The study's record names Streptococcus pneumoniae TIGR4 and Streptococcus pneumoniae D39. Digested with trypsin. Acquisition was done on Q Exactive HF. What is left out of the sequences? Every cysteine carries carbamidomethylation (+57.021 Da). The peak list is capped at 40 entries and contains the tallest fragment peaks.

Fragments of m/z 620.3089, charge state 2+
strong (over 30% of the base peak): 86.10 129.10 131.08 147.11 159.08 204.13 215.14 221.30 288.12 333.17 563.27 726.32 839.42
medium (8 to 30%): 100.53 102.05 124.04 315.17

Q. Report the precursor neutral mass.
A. Applying (m/z − 1.00728) × 2 yields 1238.603 Da.

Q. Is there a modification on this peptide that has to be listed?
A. None.

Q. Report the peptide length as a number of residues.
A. 11 residues in total.

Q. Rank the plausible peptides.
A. SAEILYTEEGK 99%

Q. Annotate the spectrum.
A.
86.10	imm L/I
102.05	imm E
129.10	y1-H2O
131.08	a2
147.11	y1
159.08	b2
204.13	y2
288.12	b3
315.17	y3-H2O
333.17	y3
563.27	y5
726.32	y6
839.42	y7

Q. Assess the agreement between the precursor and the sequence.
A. +0.2 ppm, based on a calculated m/z of 620.3088.

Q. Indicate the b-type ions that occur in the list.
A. b2 and b3.

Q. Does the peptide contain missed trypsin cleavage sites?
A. The peptide contains none.

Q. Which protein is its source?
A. Diaminopimelate decarboxylase (lysA, A0A0H2ZPJ5, Streptococcus pneumoniae), residues 382 to 392.